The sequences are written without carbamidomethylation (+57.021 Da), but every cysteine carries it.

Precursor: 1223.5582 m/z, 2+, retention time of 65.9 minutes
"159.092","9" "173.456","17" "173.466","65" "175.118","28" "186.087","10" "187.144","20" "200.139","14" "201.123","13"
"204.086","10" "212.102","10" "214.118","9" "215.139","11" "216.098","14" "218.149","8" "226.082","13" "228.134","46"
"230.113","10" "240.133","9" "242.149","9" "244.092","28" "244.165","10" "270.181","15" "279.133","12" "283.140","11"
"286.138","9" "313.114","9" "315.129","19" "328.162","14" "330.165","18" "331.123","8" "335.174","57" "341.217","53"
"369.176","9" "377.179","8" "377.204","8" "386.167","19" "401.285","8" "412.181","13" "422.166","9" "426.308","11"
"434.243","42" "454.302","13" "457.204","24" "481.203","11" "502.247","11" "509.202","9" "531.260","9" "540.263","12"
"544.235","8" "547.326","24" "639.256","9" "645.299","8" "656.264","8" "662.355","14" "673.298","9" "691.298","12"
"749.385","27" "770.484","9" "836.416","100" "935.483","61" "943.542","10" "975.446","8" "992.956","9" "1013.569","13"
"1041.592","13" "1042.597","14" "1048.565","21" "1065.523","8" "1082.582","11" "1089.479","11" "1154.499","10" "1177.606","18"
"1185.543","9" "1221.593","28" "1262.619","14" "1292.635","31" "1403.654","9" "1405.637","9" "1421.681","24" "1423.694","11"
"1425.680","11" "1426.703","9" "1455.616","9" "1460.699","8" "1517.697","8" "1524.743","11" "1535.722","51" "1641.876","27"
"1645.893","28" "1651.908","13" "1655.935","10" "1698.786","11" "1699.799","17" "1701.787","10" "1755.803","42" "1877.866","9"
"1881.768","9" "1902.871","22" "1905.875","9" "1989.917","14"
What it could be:
  AAANESFGYNEDEIVSSDIVGMK | almost certain, 99%
Modified residues: none
Formula: C104H160N26O40S
Error: +0.5 ppm
Matched intensity: 43%
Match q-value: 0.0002
Neutral mass: 2445.102 Da
Order not fixed by the main ion series: G21-K23
Fragment ions: 214.118: b3, 270.181: int. IVG, 313.114: int. NES-H2O, 315.129: int. ANE, 328.162: b4, 331.123: int. NES, 335.174: y3, 386.167: int. AANE, 434.243: y4, 457.204: b5, 544.235: b6, 547.326: y5, 662.355: y6, 673.298: b7-H2O, 691.298: b7, 749.385: y7, 836.416: y8, 935.483: y9, 1048.565: y10, 1177.606: y11, 1292.635: y12, 1421.681: y13, 1517.697: y14-H2O, 1535.722: y14, 1698.786: y15, 1699.799: y15 13C, 1755.803: y16, 1881.768: b18-H2O, 1902.871: y17, 1989.917: y18

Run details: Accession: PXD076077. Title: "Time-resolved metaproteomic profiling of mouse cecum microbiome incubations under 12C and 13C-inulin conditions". For digestion, trypsin was used. The fragmentation method was HCD, and the measurements were made on Orbitrap Fusion.